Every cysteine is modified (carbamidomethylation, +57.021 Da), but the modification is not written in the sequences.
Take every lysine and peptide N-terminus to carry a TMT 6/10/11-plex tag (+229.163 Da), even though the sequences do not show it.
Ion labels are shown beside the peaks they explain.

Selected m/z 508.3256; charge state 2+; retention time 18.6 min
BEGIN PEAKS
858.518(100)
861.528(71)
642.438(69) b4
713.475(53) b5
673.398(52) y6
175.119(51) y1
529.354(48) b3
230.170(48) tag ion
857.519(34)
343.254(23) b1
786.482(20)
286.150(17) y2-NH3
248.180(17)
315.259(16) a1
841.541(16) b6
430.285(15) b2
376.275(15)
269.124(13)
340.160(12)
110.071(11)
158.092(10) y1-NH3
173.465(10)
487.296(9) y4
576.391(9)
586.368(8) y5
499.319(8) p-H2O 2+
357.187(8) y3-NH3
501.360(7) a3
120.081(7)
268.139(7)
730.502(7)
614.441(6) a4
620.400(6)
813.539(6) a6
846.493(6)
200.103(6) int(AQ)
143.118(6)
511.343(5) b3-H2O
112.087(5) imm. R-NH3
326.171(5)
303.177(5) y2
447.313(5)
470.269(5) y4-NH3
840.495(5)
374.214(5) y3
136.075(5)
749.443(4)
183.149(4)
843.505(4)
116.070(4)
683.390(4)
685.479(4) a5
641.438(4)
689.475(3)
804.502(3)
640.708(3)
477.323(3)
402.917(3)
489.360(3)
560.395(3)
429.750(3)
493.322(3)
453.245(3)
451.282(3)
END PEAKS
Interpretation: ISVLAQR
ID confidence: 99%
Could also be: none close
Modifications: only the fixed ones
Calculated mass: 1014.6389 Da
Precursor error: -2.2 ppm
Bond coverage: 6 of 6
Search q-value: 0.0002
Protein: Phosphomevalonate kinase (CTHT_0031080, G0S485)
Species: Chaetomium thermophilum
Neutral mass: 1014.637 Da

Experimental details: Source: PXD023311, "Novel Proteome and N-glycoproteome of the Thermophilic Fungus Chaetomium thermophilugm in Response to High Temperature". Organism(s): Thermochaetoides thermophila. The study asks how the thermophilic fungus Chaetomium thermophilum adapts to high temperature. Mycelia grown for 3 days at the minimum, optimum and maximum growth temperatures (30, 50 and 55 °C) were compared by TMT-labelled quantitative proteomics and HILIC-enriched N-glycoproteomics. Sample conditions: strain: CGMCC 3.17990; material: mycelium; medium: CCM medium; time: 3 days growth; temperature: 30, 50 and 55 °C mixed in one TMT set; fraction: 15. Protein digestion was performed with trypsin. Instrument: Q Exactive Plus; fragmentation: HCD.